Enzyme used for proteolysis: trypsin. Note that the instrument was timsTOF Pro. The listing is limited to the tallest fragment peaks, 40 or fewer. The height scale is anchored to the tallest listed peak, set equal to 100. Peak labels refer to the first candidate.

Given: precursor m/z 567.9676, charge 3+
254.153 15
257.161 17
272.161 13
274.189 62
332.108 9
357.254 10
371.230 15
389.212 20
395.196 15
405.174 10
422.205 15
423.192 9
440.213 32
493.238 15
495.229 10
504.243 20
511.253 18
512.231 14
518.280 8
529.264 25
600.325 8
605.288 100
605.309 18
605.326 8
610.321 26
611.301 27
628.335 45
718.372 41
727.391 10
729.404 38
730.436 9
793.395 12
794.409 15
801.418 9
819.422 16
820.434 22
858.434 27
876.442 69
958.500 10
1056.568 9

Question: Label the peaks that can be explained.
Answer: y5 = 605.288 | y8 = 876.442 | y2 = 274.189 | b6 = 628.335 | y6 = 718.372 | b4-18 = 440.213 | y8-18 = 858.434 | b6-17 = 611.301 | b6-18 = 610.321 | b5 = 529.264 | y3 = 389.212 | y4 = 504.243 | b5-18 = 511.253 | y2-17 = 257.161 | y7 = 819.422 | internal TAV-18 = 254.153 | internal TAVV = 371.230 | b5-17 = 512.231 | internal TAV = 272.161 | b7 = 727.391 | y9-17 = 958.500 | internal TDD = 332.108 | y7-18 = 801.418 | y10-18 = 1056.568

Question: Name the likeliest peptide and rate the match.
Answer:
1. ENLTAVVVGTITDDVR 99%